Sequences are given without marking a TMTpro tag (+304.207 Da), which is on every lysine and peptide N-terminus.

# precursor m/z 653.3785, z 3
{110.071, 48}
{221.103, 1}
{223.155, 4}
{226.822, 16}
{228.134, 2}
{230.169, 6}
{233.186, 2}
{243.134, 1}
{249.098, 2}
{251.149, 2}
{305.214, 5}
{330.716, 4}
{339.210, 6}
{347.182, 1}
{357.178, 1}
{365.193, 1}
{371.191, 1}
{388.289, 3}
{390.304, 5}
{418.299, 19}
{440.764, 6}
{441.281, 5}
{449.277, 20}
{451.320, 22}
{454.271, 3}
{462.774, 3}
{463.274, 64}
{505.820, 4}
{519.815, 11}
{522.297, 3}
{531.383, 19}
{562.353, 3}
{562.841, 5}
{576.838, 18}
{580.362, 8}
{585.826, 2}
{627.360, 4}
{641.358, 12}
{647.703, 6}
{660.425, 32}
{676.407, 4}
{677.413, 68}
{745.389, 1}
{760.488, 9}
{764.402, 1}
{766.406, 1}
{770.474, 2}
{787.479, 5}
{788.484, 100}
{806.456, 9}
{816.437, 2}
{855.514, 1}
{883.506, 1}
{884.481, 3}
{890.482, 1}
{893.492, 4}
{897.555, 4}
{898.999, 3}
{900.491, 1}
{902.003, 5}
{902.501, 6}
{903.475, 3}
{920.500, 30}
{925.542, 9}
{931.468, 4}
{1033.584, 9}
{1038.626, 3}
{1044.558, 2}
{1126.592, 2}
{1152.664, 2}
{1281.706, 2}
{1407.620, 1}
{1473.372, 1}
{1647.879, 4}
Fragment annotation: 110.071 [imm(H)], 223.155 [int(HI-CO)], 228.134 [int(IN)], 243.134 [int(IE)], 251.149 [int(HI)], 305.214 [cleaved tag], 339.210 [y(3)^2+], 357.178 [int(INE)], 365.193 [int(HIN)], 371.191 [int(IEQ)], 390.304 [a(1)], 418.299 [b(1)], 451.320 [y(1)], 454.271 [b(5)-H2O^2+], 463.274 [b(5)^2+], 519.815 [b(6)^2+], 531.383 [b(2)], 562.353 [y(2)-H2O], 576.838 [b(7)^2+], 580.362 [y(2)], 585.826 [y(7)^2+], 641.358 [b(8)^2+], 647.703 [p-NH3^3+], 660.425 [b(3)], 677.413 [y(3)], 760.488 [a(4)], 770.474 [b(4)-H2O], 788.484 [b(4)], 806.456 [y(4)], 903.475 [y(5)-NH3], 920.500 [y(5)], 925.542 [b(5)], 1033.584 [y(6)], 1038.626 [b(6)], 1152.664 [b(7)], 1281.706 [b(8)]
Putative peptide: IIEQHINEPEK
Probability correct: 99%
PTMs: only the fixed ones
Chemical formula: C75[13C]14H146N18[15N]4O26
Calculated mass: 1957.1130 Da
Share of listed intensity explained: 79%
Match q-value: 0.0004
Observed mass: 1957.114 Da

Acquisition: Proteins were proteolysed with trypsin. The instrument was Orbitrap Fusion Lumos.